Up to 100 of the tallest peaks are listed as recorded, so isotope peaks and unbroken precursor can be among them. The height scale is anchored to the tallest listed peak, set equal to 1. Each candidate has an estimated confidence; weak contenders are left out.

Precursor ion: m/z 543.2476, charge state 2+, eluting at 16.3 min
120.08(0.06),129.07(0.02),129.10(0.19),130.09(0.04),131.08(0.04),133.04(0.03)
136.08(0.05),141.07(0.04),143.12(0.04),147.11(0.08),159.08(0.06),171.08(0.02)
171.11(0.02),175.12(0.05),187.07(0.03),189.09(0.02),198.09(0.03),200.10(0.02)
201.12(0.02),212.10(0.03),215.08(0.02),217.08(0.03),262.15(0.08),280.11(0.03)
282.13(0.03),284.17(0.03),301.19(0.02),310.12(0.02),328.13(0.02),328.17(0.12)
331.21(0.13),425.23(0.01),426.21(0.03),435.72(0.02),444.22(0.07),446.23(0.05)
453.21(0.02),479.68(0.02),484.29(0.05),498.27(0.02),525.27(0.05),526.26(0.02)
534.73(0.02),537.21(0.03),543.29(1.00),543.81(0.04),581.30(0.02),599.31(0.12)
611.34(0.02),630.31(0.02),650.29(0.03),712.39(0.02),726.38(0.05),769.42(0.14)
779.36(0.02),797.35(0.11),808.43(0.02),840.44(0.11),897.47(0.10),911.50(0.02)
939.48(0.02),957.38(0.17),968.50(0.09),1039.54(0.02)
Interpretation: KC[Carbamidomethyl]FLC[Carbamidomethyl]DSR, probability 0.85; alternatively KC[Carbamidomethyl]FIC[Carbamidomethyl]DSR, probability 0.10
These differ only by I and L, which have the same mass.
Modifications: carbamidomethylation on C2 and carbamidomethylation on C5 | Chemical formula: C44H72N14O14S2 | Mass error: +1.2 ppm | Bond coverage: 6 of 7 | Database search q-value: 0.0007 | Precursor neutral mass: 1084.481 Da
What each peak is for the leading candidate: 120.08 is imm F, 133.04 is imm C(cam), 175.12 is y1, 262.15 is y2, 534.73 is precursor-NH3²⁺, 537.21 is y4, 650.29 is y5, 779.36 is y6-H2O, 797.35 is y6, 957.38 is y7

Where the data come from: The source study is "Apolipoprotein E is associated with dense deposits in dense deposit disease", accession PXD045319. Sample species: Homo sapiens. FFPE kidney sections; glomeruli laser-microdissected, heat-extracted in Tris/zwittergent, reduced (TCEP), alkylated, trypsin/LysC digested; nanoLC C18 80-min gradient, DDA on Orbitrap Exploris 480 or Q Exactive HF. Recorded for this sample: material: laser-microdissected glomeruli (FFPE kidney biopsy). Digestion enzyme: trypsin.